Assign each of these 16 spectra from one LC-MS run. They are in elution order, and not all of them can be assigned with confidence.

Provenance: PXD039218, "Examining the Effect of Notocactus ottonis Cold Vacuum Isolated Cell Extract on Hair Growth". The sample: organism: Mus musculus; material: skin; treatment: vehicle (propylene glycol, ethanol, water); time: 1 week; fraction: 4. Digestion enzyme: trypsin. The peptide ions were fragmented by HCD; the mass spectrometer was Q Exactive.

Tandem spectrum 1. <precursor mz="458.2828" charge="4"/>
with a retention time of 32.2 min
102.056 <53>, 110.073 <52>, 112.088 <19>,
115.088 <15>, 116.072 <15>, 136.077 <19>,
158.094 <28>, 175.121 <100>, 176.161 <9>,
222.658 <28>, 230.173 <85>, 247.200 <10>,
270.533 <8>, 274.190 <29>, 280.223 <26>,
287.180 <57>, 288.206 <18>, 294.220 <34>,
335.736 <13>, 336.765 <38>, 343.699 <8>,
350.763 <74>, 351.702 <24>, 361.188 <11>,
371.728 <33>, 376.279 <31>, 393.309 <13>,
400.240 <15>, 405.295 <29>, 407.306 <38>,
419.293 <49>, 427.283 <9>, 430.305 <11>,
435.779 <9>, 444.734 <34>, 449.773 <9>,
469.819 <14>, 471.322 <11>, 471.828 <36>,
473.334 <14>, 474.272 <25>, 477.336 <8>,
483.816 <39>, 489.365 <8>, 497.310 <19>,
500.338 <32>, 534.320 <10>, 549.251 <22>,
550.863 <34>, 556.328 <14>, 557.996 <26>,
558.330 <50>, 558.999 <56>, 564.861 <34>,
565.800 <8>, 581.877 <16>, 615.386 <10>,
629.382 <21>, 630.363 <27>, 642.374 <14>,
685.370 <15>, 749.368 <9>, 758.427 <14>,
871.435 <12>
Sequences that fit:
#1 [TMT6plex]-K[TMT6plex]LLEGEEERLR, near certain, 99%
Explained peaks: 102.056 imm. E; 112.088 imm. R-NH3; 158.094 y1-NH3; 175.121 y1; 222.658 y3(2+); 230.173 cleaved tag; 287.180 y4(2+); 288.206 y2; 294.220 b1(2+); 350.763 b2(2+); 351.702 y5(2+); 407.306 b3(2+); 427.283 y3-NH3; 444.734 y7(2+); 471.828 b4(2+); 500.338 b5(2+); 556.328 y4-NH3; 564.861 b6(2+); 565.800 y9(2+); 629.382 b7(2+); 685.370 y5-NH3; 871.435 y7-NH3

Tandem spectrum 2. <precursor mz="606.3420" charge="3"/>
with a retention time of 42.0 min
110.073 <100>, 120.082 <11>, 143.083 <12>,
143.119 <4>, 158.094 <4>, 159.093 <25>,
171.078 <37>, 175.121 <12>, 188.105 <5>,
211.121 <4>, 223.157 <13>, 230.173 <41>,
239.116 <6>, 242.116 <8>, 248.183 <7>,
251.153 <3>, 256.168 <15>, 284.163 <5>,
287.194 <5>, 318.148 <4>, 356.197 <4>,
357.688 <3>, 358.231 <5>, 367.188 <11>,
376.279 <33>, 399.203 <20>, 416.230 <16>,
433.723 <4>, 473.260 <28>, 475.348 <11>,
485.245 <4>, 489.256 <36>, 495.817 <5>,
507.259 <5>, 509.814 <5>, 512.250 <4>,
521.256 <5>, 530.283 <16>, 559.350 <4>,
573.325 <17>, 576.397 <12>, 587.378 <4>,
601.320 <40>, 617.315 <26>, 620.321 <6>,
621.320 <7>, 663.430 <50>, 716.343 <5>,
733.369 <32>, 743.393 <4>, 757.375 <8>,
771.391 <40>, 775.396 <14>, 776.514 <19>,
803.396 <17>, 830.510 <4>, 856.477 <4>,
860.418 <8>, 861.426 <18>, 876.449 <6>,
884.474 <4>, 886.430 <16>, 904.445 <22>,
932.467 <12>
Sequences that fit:
#1 [TMT6plex]-GSDQWTHISTVK[TMT6plex], near certain, 99%
Explained peaks: 110.073 imm. H; 159.093 imm. W; 211.121 int TH-CO; 223.157 int HI-CO; 230.173 cleaved tag; 239.116 int TH; 251.153 int HI; 287.194 b1; 376.279 y1; 475.348 y2; 489.256 b3; 512.250 b7-H2O(2+); 521.256 b7(2+); 576.397 y3; 617.315 b4; 621.320 b9(2+); 663.430 y4; 775.396 a5; 776.514 y5; 803.396 b5; 876.449 a6; 886.430 b6-H2O; 904.445 b6

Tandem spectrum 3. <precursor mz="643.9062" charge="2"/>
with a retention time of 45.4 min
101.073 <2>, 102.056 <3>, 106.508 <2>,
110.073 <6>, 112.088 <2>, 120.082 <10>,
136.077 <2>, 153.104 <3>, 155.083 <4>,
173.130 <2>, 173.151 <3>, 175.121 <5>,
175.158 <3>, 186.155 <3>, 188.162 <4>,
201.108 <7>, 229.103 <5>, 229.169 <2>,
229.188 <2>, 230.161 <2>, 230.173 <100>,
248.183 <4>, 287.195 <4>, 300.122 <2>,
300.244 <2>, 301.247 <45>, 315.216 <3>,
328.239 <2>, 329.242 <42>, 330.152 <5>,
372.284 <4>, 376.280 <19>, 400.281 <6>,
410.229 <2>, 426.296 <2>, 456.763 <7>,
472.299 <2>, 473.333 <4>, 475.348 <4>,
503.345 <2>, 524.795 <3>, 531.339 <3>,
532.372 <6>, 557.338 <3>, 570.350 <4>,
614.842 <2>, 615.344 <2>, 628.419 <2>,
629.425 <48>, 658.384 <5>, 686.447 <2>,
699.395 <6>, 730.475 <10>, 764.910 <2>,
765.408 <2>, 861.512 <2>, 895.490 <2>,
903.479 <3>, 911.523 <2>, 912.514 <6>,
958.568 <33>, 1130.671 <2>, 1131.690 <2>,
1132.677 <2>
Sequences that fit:
#1 [TMT6plex]-VPMTPGVK[TMT6plex], near certain, 99%
Explained peaks: 155.083 int PG; 201.108 int PM-CO; 229.103 int PM; 230.173 cleaved tag; 301.247 a1; 315.216 y4(2+); 329.242 b1; 330.152 int PMT; 376.280 y1; 426.296 b2; 475.348 y2; 532.372 y3; 557.338 b3; 629.425 y4; 658.384 b4; 730.475 y5; 861.512 y6; 911.523 b7; 958.568 y7

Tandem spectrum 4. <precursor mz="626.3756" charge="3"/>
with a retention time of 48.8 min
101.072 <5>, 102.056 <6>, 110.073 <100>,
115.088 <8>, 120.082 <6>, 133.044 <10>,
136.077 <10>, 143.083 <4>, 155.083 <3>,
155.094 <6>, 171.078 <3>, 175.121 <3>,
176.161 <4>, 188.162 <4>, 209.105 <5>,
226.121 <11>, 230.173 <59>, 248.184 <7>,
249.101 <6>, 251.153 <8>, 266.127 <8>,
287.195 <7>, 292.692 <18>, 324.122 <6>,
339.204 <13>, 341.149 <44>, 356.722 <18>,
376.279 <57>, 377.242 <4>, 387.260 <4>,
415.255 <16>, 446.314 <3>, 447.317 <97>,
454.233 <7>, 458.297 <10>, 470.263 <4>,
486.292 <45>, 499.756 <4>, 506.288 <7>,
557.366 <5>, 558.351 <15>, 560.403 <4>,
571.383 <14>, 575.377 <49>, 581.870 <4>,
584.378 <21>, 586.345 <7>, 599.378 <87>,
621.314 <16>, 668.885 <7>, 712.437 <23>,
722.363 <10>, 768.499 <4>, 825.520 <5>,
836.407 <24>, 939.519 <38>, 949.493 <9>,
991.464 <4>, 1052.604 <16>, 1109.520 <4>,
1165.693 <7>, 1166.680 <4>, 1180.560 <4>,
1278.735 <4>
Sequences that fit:
#1 [TMT6plex]-GQALPQDLLHQAK[TMT6plex], near certain, 99%
Explained peaks: 101.072 imm. Q; 110.073 imm. H; 226.121 int PQ; 230.173 cleaved tag; 251.153 int LH; 266.127 int HQ; 287.195 b1; 339.204 int LPQ; 341.149 int PQD; 356.722 y4(2+); 376.279 y1; 387.260 a2; 415.255 b2; 447.317 y2; 454.233 int LPQD; 458.297 a3; 470.263 int QDLL; 486.292 b3; 557.366 y3-H2O; 558.351 y3-NH3; 571.383 a4; 575.377 y3; 599.378 b4; 712.437 y4; 825.520 y5; 939.519 b7; 1052.604 b8; 1165.693 b9

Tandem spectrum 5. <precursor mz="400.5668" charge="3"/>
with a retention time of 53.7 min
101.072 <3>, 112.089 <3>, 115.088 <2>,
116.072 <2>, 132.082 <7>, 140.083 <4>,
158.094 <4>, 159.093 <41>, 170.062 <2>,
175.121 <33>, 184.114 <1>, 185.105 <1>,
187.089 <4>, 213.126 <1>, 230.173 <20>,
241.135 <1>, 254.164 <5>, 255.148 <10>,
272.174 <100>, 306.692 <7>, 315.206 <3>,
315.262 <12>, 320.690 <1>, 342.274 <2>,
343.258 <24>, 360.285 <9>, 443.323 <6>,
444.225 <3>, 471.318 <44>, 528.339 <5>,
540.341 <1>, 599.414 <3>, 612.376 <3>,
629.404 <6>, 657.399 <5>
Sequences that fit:
#1 [TMT6plex]-IQWVGDPR, near certain, 99%
Explained peaks: 101.072 imm. Q; 112.089 imm. R-NH3; 158.094 y1-NH3; 159.093 imm. W; 175.121 y1; 230.173 cleaved tag; 254.164 y2-H2O; 255.148 y2-NH3; 272.174 y2; 315.262 a1; 343.258 b1; 443.323 a2; 444.225 y4; 471.318 b2; 629.404 a3; 657.399 b3

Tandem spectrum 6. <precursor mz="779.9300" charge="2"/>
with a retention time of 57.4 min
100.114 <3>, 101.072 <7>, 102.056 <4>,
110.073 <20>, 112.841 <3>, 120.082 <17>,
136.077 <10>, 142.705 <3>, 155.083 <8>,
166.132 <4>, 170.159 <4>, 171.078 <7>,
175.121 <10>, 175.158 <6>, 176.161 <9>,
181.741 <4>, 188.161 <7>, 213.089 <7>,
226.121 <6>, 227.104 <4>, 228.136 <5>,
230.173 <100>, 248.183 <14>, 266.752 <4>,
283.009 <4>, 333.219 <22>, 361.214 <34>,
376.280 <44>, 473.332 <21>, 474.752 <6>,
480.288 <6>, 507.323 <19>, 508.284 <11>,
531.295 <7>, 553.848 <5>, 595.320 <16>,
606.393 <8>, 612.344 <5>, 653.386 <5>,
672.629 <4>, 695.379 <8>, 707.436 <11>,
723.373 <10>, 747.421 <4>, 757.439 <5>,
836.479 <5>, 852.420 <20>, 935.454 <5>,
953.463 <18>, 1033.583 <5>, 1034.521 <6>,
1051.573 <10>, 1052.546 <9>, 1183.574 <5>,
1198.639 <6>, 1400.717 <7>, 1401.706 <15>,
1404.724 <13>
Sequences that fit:
#1 [TMT6plex]-MFSQETVMK[TMT6plex], near certain, 99%
Explained peaks: 101.072 imm. Q; 102.056 imm. E; 120.082 imm. F; 230.173 cleaved tag; 333.219 a1; 361.214 b1; 376.280 y1; 480.288 a2; 507.323 y2; 508.284 b2; 595.320 b3; 606.393 y3; 695.379 a4; 707.436 y4; 723.373 b4; 836.479 y5; 852.420 b5; 935.454 b6-H2O; 953.463 b6; 1033.583 y7-H2O; 1034.521 b7-H2O; 1051.573 y7; 1052.546 b7; 1183.574 b8; 1198.639 y8

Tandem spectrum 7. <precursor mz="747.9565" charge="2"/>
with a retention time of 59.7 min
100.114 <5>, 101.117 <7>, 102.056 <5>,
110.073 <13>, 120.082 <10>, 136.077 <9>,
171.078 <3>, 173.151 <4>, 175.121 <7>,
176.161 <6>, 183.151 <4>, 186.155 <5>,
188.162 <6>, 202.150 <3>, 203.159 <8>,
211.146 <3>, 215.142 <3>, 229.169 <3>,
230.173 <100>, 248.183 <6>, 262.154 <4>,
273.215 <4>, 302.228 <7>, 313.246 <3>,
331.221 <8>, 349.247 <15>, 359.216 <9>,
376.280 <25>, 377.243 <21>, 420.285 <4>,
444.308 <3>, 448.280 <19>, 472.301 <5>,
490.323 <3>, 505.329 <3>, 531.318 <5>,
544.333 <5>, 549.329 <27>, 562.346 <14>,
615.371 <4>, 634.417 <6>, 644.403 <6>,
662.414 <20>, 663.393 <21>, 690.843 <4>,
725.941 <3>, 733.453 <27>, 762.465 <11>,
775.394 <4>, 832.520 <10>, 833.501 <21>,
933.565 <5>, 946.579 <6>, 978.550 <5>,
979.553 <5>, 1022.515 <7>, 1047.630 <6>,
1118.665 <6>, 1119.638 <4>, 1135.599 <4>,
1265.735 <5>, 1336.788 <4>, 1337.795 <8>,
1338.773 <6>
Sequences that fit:
#1 [TMT6plex]-AFTLNETLK[TMT6plex], likely, 80%
#2 [TMT6plex]-FATLNETLK[TMT6plex], long shot, 15%
The peaks leave doubt about the order of one residue pair.
Explained peaks (top candidate): 102.056 imm. E; 120.082 imm. F; 230.173 cleaved tag; 273.215 a1; 376.280 y1; 420.285 a2; 448.280 b2; 531.318 b3-H2O; 549.329 b3; 634.417 a4; 644.403 b4-H2O; 662.414 b4; 833.501 y5; 946.579 y6; 1047.630 y7; 1119.638 b8

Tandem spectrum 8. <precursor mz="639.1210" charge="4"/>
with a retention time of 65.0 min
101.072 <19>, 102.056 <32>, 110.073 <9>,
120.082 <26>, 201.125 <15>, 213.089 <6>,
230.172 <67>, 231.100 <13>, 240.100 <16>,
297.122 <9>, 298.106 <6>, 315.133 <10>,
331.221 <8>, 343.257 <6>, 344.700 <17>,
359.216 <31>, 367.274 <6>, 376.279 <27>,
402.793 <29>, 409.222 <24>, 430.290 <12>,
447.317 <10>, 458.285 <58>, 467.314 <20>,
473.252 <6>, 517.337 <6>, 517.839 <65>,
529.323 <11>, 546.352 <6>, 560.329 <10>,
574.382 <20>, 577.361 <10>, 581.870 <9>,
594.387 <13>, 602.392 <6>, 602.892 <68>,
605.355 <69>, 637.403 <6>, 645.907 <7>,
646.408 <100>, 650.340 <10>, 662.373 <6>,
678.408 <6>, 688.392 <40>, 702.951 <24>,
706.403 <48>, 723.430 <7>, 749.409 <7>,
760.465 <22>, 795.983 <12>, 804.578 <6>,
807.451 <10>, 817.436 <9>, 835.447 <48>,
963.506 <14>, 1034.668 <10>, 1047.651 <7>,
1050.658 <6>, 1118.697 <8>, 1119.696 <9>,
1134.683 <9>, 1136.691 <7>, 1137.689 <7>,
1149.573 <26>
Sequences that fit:
#1 [TMT6plex]-EVFTEQADLSGITEAK[TMT6plex]K[TMT6plex], near certain, 99%
Explained peaks: 101.072 imm. Q; 102.056 imm. E; 120.082 imm. F; 201.125 int LS; 213.089 int TE-H2O; 230.172 cleaved tag; 231.100 int TE; 315.133 int QAD; 331.221 a1; 359.216 b1; 367.274 y2(2+); 376.279 y1; 402.793 y3(2+); 430.290 a2; 458.285 b2; 467.314 y4(2+); 517.839 y5(2+); 574.382 y6(2+); 577.361 a3; 602.892 y7(2+); 605.355 b3; 637.403 y8-H2O(2+); 646.408 y8(2+); 678.408 a4; 688.392 b4-H2O; 702.951 y9(2+); 706.403 b4; 760.465 y10(2+); 795.983 y11(2+); 804.578 y3; 807.451 a5; 817.436 b5-H2O; 835.447 b5; 963.506 b6; 1034.668 y5; 1149.573 b8

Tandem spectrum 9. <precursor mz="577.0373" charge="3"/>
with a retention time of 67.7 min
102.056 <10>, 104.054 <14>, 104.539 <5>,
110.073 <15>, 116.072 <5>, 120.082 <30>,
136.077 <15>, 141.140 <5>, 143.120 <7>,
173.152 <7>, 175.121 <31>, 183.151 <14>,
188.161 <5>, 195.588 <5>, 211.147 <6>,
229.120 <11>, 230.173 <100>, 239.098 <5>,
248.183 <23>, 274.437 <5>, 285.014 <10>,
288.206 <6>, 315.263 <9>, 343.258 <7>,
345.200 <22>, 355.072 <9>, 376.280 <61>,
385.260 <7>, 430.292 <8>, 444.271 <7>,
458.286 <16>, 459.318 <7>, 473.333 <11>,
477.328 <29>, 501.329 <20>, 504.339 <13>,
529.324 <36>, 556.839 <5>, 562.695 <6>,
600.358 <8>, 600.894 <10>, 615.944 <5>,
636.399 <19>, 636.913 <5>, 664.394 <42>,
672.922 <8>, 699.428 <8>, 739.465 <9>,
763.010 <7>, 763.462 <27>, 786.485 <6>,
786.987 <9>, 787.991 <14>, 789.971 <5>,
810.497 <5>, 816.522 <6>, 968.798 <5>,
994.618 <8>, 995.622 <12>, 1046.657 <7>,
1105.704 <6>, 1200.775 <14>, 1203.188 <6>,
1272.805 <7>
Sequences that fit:
#1 [TMT6plex]-DIAPLFTK[TMT6plex]PLR, near certain, 99%
Explained peaks: 120.082 imm. F; 175.121 y1; 230.173 cleaved tag; 288.206 y2; 345.200 b1; 385.260 y3; 430.292 a2; 458.286 b2; 501.329 a3; 529.324 b3; 600.894 y8(2+); 672.922 b8(2+); 739.465 b5; 816.522 int PLFTK[TMT6plex]; 1200.775 y8

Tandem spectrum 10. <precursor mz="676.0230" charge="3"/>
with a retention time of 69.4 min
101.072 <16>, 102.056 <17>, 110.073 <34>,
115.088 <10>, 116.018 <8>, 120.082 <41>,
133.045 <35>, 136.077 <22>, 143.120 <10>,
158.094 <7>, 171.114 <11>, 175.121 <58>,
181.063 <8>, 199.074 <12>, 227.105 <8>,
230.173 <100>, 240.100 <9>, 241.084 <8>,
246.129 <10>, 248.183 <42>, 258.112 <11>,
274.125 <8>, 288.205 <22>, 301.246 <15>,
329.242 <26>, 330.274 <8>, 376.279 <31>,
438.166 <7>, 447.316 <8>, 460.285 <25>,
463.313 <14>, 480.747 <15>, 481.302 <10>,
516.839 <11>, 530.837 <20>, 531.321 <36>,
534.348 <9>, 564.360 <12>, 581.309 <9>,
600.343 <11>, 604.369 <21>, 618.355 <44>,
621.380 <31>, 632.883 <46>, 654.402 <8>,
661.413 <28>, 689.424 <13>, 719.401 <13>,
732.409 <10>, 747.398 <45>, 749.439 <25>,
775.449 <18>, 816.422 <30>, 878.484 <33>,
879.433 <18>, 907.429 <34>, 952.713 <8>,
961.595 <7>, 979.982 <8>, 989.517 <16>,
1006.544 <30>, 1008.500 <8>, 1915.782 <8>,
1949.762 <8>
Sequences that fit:
#1 [TMT6plex]-VMASEC[Carbamidomethyl]IQEQSFVIR, near certain, 99%
Explained peaks: 101.072 imm. Q; 102.056 imm. E; 120.082 imm. F; 133.045 imm. C(cam); 158.094 y1-NH3; 175.121 y1; 230.173 cleaved tag; 240.100 int QE-H2O; 246.129 int C[Carbamidomethyl]I-CO; 258.112 int QE; 274.125 int C[Carbamidomethyl]I; 288.205 y2; 301.246 a1; 329.242 b1; 460.285 b2; 531.321 b3; 534.348 y4; 600.343 b4-H2O; 618.355 b4; 621.380 y5; 719.401 a5; 732.409 y6-NH3; 747.398 b5; 749.439 y6; 878.484 y7; 879.433 a6; 907.429 b6; 989.517 y8-NH3; 1006.544 y8

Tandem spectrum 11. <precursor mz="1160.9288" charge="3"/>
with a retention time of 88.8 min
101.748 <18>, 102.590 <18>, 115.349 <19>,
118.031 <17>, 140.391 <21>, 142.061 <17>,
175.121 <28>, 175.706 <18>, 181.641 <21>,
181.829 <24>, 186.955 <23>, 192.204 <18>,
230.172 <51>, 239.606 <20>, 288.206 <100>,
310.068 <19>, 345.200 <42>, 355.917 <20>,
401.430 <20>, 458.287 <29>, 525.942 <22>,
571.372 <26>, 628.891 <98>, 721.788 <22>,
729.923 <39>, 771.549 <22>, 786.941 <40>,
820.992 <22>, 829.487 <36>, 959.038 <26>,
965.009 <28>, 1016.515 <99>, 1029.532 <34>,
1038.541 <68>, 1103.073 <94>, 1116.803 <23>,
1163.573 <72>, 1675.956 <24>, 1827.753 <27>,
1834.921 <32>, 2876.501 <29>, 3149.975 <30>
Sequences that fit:
#1 [TMT6plex]-DLLNK[TMT6plex]VDSDNLC[Carbamidomethyl]TEEIFPTEGAGTDLR, very likely, 90%
Explained peaks: 175.121 y1; 230.172 cleaved tag; 288.206 y2; 345.200 b1; 458.287 b2; 571.372 b3; 628.891 b7(2+); 729.923 b9(2+); 786.941 b10(2+); 965.009 b13-H2O(2+); 1016.515 y10; 1029.532 b14-H2O(2+); 1038.541 b14(2+); 1103.073 b15(2+); 1163.573 y11

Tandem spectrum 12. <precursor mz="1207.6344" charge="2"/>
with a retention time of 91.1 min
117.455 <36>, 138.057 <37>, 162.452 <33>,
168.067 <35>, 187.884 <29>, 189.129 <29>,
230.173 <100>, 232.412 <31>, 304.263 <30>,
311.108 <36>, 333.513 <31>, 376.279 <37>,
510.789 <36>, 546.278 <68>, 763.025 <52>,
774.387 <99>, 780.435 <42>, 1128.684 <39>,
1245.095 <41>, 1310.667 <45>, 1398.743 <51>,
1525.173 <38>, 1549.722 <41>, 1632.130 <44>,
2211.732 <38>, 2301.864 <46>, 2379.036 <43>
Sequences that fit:
#1 [TMT6plex]-SNDIDLEGFDSVISSTEK[TMT6plex], very likely, 90%
Explained peaks: 230.173 cleaved tag; 376.279 y1; 546.278 b3; 774.387 b5; 780.435 y5; 1398.743 y11

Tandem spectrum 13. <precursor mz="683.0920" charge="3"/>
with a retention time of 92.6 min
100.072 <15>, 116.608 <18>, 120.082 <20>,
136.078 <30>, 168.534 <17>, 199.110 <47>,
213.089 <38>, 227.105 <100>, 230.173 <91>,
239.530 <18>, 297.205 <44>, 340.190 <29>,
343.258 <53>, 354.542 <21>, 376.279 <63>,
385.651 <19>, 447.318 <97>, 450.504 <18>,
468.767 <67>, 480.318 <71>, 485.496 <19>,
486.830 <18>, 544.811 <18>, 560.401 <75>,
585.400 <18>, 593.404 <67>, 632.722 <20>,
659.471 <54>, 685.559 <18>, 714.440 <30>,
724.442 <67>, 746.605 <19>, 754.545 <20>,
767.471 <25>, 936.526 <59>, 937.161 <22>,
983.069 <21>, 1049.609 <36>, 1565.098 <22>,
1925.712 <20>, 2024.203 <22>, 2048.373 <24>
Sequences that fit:
#1 [TMT6plex]-IHIMPDIPEIVLAK[TMT6plex], near certain, 99%
Explained peaks: 199.110 int PE-CO; 213.089 int PD; 227.105 int PE; 230.173 cleaved tag; 297.205 b3(2+); 340.190 int IPE; 343.258 b1; 376.279 y1; 447.318 y2; 468.767 b6(2+); 480.318 b2; 560.401 y3; 593.404 b3; 659.471 y4; 724.442 b4; 936.526 b6; 1049.609 b7

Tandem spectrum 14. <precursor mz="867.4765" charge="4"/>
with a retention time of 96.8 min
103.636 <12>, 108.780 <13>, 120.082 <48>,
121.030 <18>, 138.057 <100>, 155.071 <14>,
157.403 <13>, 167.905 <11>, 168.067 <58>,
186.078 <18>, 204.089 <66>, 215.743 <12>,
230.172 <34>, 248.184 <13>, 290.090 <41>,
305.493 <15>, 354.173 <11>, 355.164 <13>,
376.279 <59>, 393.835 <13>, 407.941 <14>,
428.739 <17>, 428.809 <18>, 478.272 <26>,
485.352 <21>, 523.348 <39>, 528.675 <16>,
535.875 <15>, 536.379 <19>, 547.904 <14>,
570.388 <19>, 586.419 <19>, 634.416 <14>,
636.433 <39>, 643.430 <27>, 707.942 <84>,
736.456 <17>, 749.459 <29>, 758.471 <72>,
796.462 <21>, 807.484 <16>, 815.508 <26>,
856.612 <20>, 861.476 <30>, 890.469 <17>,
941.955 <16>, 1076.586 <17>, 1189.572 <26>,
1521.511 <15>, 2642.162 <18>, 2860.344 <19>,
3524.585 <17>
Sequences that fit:
#1 [TMT6plex]-VK[TMT6plex]AVLTSQETLFGGSDC[Carbamidomethyl]TGNFC[Carbamidomethyl]LFK[TMT6plex], very likely, 90%
Explained peaks: 120.082 imm. F; 230.172 cleaved tag; 376.279 y1; 428.809 b4(2+); 485.352 b5(2+); 523.348 y2; 535.875 b6(2+); 536.379 b6(2+) 13C; 570.388 b7-H2O(2+); 634.416 b8-H2O(2+); 636.433 y3; 643.430 b8(2+); 707.942 b9(2+); 749.459 b10-H2O(2+); 758.471 b10(2+); 796.462 y4; 856.612 b4

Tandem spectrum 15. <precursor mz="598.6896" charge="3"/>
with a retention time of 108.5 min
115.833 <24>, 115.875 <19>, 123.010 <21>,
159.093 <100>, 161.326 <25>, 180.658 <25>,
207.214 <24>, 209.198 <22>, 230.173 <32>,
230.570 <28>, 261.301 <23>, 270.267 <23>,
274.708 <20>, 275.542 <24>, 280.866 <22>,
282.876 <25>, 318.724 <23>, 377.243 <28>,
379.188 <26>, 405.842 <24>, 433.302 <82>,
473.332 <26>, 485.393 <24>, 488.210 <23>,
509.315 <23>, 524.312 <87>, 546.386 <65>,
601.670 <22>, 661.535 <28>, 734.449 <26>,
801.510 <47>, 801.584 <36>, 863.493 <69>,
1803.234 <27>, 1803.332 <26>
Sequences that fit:
#1 [TMT6plex]-FFPLEAWQIGK[TMT6plex], near certain, 99%
Explained peaks: 159.093 imm. W; 230.173 cleaved tag; 377.243 b1; 433.302 y2; 524.312 b2; 546.386 y3; 734.449 b4; 863.493 b5

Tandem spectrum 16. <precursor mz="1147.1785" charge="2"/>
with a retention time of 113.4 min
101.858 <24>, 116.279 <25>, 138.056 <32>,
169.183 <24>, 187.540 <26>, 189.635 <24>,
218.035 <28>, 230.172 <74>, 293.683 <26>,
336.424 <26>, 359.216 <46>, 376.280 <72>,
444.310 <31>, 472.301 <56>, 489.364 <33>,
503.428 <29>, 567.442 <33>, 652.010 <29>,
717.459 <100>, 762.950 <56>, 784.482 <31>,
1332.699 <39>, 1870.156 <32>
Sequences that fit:
#1 [TMT6plex]-ELLAQFSSGSLTLPMLK[TMT6plex], very likely, 90%
Explained peaks: 230.172 cleaved tag; 359.216 b1; 376.280 y1; 444.310 a2; 472.301 b2; 489.364 y2; 717.459 y4; 784.482 b5